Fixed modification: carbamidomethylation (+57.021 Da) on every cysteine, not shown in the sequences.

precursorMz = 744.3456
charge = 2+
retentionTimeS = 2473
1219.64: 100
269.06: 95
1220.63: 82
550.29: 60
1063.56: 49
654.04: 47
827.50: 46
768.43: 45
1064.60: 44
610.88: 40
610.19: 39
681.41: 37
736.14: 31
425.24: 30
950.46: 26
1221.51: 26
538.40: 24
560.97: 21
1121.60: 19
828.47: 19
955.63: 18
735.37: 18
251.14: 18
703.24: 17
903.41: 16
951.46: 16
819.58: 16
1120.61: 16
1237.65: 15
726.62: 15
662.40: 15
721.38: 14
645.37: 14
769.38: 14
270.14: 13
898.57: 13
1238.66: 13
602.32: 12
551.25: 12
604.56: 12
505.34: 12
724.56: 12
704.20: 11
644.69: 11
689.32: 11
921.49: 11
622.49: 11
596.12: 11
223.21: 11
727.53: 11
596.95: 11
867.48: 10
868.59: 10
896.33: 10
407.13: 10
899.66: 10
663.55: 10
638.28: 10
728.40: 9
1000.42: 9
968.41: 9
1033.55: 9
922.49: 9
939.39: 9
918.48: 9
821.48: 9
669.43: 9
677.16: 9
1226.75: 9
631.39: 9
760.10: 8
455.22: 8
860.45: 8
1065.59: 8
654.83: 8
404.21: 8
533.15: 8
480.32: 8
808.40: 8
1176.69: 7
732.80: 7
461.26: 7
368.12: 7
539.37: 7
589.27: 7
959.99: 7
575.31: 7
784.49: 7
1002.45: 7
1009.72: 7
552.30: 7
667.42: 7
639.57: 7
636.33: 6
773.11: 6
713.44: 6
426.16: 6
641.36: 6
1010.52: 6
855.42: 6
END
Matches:
- YYQAHASELGVSY | almost certain
Mods: none
Formula: C68H94N16O22
Monoisotopic mass: 1486.6729 Da
Precursor error: +2.5 ppm
Share of listed intensity explained: 35%
Bond coverage: 6 of 12
Peptide ends: one end was not made by the enzyme
Fragment matches: b11 1219.64, y2 269.06, b11+i 1220.63, b9 1063.56, b12^2 or y12-H2O^2 654.04, y4 425.24, b8 950.46, y5 538.40, precursor-H2O^2 735.37, y2-H2O 251.14, b8+i 951.46, b10 1120.61, b5-H2O 645.37, y10 1033.55, b7 821.48, b3 455.22, y3 368.12, y5+i 539.37, y6 667.42, y4+i 426.16

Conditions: The sample derives from Cutibacterium granulosum DSM 20700. Proteolysis: trypsin. Which instrument and fragmentation? Orbitrap Fusion Lumos and CID. Low-resolution MS/MS; allow 0.5 m/z on fragment masses.